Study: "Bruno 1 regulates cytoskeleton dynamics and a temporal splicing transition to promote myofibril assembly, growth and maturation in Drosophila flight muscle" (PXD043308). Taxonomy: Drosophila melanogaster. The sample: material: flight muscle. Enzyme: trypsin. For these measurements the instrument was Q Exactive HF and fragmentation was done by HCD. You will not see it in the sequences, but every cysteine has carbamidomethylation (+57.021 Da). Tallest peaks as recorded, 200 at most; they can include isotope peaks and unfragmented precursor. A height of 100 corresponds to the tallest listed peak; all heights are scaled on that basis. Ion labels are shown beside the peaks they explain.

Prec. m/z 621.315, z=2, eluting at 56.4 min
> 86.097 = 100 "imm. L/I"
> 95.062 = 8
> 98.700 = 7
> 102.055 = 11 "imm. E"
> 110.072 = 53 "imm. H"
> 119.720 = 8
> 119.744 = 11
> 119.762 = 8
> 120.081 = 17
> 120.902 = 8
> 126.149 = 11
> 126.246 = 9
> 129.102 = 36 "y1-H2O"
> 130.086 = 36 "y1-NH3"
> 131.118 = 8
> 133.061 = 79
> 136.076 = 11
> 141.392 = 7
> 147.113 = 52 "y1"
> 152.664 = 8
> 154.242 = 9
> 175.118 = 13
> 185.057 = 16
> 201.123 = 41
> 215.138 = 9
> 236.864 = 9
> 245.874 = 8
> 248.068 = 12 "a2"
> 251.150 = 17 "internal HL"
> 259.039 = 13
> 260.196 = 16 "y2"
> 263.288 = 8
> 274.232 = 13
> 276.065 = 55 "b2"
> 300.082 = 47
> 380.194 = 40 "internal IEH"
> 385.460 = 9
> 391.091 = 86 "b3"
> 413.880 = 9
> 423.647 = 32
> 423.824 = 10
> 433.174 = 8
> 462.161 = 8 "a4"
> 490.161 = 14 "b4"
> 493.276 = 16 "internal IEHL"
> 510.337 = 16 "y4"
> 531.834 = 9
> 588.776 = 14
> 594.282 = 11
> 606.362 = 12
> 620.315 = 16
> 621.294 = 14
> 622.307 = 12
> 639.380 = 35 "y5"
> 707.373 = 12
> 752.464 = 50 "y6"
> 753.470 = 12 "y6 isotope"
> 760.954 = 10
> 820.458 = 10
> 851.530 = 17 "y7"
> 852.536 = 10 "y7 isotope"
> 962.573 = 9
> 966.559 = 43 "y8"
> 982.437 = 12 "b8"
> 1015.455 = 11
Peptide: DCDVIEHLIK 99%
PTMs: only the fixed ones
Molecular formula: C53H88N14O18S
Theoretical neutral mass: 1240.6122 Da
Share of listed intensity explained: 56%
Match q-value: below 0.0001
Protein: dynamin GTPase (Drp1, Q8IHG0)
Observed mass: 1240.615 Da
Order not shown by the fragments: D1-C2, H7-L8